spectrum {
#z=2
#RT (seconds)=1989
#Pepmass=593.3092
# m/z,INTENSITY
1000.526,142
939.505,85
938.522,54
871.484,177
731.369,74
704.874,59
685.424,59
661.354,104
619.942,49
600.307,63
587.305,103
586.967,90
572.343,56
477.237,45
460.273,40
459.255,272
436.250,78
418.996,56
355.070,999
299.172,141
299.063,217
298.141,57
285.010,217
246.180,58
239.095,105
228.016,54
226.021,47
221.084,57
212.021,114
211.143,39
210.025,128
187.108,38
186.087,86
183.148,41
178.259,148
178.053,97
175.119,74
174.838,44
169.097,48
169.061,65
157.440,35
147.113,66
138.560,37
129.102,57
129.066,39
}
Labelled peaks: 147.11 is y1 +K; 459.26 is y5; 572.34 is y6 +I; 685.42 is y7 +L; 1000.53 is y10 +GEE; 186.09 is b2 +GQ; 129.10 is y1-H2O; 169.06 is b2-NH3
Putative peptide: GQGEELIPGGTK
Certainty: probable, 90%
Alternative assignments: nothing close
Modified residues: none; Calculated mass: 1184.6037 Da; Error: +0.1 ppm; Explained intensity: 17%; Protein match: Reproductive homeobox 8 (Rhox8, Q6VSS7); Residues: 237-248; Order not fixed by the main ion series: G1-Q2, G3-E5, P8-T11

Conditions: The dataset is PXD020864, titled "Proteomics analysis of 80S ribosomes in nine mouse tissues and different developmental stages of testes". Source species: Mus musculus. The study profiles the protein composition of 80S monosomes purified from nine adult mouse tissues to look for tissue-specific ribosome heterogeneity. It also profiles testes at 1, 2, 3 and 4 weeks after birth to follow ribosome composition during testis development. Recorded for this sample: material: testis; time: 4 weeks postnatal; extract: 80S ribosome (monosome) proteins. Digestion: trypsin. Spectra from Orbitrap Fusion Lumos, fragmentation method HCD.